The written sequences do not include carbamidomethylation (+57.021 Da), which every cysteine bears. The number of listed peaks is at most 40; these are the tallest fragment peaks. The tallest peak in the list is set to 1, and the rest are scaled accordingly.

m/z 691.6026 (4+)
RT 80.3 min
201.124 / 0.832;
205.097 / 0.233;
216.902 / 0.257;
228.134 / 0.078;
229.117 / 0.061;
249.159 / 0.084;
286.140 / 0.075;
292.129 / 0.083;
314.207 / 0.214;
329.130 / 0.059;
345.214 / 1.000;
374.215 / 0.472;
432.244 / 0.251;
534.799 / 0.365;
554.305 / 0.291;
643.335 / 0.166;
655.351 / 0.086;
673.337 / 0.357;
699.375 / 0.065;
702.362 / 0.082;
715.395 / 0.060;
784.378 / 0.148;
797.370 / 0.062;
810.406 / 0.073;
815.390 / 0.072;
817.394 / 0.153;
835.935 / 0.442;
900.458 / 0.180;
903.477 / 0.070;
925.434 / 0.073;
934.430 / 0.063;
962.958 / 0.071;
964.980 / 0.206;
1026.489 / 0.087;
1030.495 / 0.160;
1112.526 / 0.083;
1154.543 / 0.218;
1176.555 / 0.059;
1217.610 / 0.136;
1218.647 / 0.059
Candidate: SLIVGAYMEEPKFDDNRVPLN[+0.9840]GAAR (high)
Modifications: deamidation on N21; Bond coverage: 10 of 24; Protein's organism: Streptococcus mutans; Order not fixed by the main ion series: S1-L2, G5-Y7, P11-D15, N16-V18, P19-N21, G22-R25
Peak identities: b2 at 201.124; internal VGA at 228.134; internal LN[+0.9840] at 229.117; internal LN[+0.9840]G at 286.140; internal GAY at 292.129; b3 at 314.207; y4 at 374.215; y10^2+ at 534.799; y7 at 699.375; y21^3+ at 784.378; y22^3+ at 817.394; y15^2+ at 835.935; y16^2+ at 900.458; y17^2+ at 964.980; y18^2+ at 1030.495

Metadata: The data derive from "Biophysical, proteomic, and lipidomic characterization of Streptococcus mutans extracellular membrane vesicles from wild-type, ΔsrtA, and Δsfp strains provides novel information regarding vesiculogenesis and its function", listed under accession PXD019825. Biological source: Streptococcus mutans serotype C. Recorded for this sample: material: cytoplasmic membrane; medium: Terleckyj defined medium; genotype: srtA deletion. Enzyme used for proteolysis: trypsin. Which instrument? Q Exactive HF.